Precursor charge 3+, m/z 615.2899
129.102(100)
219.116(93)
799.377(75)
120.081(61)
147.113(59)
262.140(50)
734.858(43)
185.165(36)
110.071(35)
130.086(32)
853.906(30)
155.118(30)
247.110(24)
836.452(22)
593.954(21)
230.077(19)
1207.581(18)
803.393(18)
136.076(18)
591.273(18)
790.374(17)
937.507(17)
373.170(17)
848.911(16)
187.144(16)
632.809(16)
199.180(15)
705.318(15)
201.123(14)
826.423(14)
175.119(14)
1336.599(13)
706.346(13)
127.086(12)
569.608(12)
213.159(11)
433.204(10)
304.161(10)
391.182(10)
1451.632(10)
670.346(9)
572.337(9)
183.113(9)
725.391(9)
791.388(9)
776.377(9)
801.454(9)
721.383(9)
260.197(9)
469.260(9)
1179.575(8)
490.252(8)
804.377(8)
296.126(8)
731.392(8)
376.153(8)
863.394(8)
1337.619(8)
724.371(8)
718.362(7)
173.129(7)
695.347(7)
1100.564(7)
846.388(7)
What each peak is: 147.113 -> y1 +K, 262.140 -> y2 +D, 391.182 -> y3 +E, 490.252 -> y4 +V, 718.362 -> y6 +S(+27.99)I, 632.809 -> y11 2+, 706.346 -> y12 2+ +F, 734.858 -> y13 2+ +G, 799.377 -> y14 2+ +E, 848.911 -> y15 2+ +V, 247.110 -> b2 +M(+15.99)V, 376.153 -> b3 +E, 129.102 -> y1-H2O, 130.086 -> y1-NH3, 373.170 -> y3-H2O, 790.374 -> y14-H2O 2+, 183.113 -> b2-CH4SO, 1336.599 -> b12-H2O, 219.116 -> a2, 593.954 -> precursor-CH4SO 3+, 185.165 -> int IV-CO, 213.159 -> int IV, 120.081 -> F immonium
Proposed sequence: M(+15.99)VEGFFDRGAS(+27.99)IVEDK (90%)
Mods: oxidation on M1 and formylation on S11; Backbone bonds with an ion: 10 of 15; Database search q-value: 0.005

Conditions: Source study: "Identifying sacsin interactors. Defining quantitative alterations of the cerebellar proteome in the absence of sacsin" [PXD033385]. Organisms in this study: Homo sapiens and Mus musculus. Experimental condition: strain: C57BL/6; material: cerebellum; genotype: Sacs knockout; extract: whole tissue lysate (8 M urea); method: Orbitrap Exploris 480. The protease here was trypsin. Fragmented using HCD.